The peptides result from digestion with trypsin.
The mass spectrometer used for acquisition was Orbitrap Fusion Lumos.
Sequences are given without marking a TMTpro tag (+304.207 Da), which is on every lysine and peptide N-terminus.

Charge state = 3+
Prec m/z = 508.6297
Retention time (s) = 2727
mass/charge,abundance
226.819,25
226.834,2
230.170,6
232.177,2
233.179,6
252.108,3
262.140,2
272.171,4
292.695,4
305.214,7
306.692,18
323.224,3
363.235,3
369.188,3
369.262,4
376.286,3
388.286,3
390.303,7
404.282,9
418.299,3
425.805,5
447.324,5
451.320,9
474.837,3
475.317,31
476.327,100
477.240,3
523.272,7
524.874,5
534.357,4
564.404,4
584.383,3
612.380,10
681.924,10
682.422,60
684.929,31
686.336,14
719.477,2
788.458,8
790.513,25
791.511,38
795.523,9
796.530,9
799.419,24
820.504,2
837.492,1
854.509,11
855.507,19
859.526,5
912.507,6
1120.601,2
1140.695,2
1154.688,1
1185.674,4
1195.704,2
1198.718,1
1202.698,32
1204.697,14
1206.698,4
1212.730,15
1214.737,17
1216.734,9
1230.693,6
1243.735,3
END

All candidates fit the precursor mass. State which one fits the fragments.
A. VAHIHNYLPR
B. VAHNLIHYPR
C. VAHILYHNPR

C: VAHILYHNPR.

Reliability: 0.99
Annotation: y4^2+ = 262.140, y2 = 272.171, whole tag = 305.214, b3^2+ = 306.692, b4^2+ = 363.235, y3-NH3 = 369.188, a1 = 376.286, b1 = 404.282, a2 = 447.324, b2 = 475.317, y4 = 523.272, a3 = 584.383, b3 = 612.380, y5 = 686.336, y6 = 799.419, y7 = 912.507, y9 = 1120.601